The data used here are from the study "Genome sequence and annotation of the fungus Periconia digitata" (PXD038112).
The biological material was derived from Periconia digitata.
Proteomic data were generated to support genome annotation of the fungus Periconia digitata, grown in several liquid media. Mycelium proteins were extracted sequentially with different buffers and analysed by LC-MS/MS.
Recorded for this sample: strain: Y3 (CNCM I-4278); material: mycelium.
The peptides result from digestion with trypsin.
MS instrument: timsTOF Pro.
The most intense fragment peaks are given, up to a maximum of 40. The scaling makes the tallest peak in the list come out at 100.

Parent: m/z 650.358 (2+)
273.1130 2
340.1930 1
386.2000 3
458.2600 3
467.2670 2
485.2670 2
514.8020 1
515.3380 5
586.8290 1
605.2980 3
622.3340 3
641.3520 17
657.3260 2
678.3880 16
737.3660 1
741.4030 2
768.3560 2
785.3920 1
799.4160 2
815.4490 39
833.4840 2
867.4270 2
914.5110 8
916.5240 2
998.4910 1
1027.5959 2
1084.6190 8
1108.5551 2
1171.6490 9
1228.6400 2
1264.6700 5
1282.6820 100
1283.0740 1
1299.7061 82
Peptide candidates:
  QSGLVHYVQIR [confident, 99%]
Modified residues: none | Molecular formula: C58H94N18O16 | Share of listed intensity explained: 60% | Backbone bonds with an ion: 7 of 10 | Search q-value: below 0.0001 | Organism: Periconia digitata | Residues whose order the peaks leave open: V8-R11
Fragment matches: 273.1130 is b3, 386.2000 is b4, 485.2670 is b5, 605.2980 is b6-NH3, 622.3340 is b6, 641.3520 is precursor-H2O^2+, 678.3880 is y5, 768.3560 is b7-NH3, 785.3920 is b7, 815.4490 is y6, 867.4270 is b8-NH3, 914.5110 is y7, 1027.5959 is y8, 1084.6190 is y9, 1108.5551 is b10-NH3, 1171.6490 is y10, 1299.7061 is precursor